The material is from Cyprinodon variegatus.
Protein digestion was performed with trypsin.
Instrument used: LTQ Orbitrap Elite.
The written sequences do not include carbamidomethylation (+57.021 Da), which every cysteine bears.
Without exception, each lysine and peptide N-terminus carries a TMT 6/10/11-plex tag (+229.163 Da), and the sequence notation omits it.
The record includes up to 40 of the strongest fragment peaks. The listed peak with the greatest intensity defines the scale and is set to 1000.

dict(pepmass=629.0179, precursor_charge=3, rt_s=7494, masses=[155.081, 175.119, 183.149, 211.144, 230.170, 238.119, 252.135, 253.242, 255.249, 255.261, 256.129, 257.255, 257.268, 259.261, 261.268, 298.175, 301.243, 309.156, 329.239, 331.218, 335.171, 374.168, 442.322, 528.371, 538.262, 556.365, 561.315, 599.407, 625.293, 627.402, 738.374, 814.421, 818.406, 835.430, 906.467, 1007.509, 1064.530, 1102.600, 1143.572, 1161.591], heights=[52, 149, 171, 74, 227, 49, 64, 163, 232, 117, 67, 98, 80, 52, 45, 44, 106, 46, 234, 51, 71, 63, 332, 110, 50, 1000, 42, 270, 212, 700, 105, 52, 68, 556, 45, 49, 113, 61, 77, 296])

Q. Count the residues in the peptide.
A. Length: 16 residues.

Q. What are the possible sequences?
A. VLNAPPGTAPISFSER
Posterior probability: 99%
Close rivals: nothing close

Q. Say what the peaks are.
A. 155.081 PG internal, 175.119 y1, 183.149 PI-CO internal, 211.144 PI internal, 230.170 cleaved tag, 238.119 PGT-H2O internal, 252.135 PPG internal, 256.129 PGT internal, 298.175 PIS internal, 301.243 a1, 329.239 b1, 374.168 y3-NH3, 442.322 b2, 528.371 a3, 538.262 y4, 556.365 b3, 599.407 a4, 625.293 y5, 627.402 b4, 738.374 y6, 818.406 y7-NH3, 835.430 y7, 906.467 y8, 1007.509 y9, 1064.530 y10, 1143.572 y11-H2O, 1161.591 y11

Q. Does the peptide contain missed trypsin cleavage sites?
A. None were missed.

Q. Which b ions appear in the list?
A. b1, b2, b3 and b4.

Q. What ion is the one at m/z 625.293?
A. The signal at m/z 625.293 corresponds to y5, namely the last 5 residues (SFSER), charge 1+.

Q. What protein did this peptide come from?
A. Alanine--glyoxylate aminotransferase (A0A3Q2GMP5), residues 208 to 223; number of other genes with the same peptide: 1.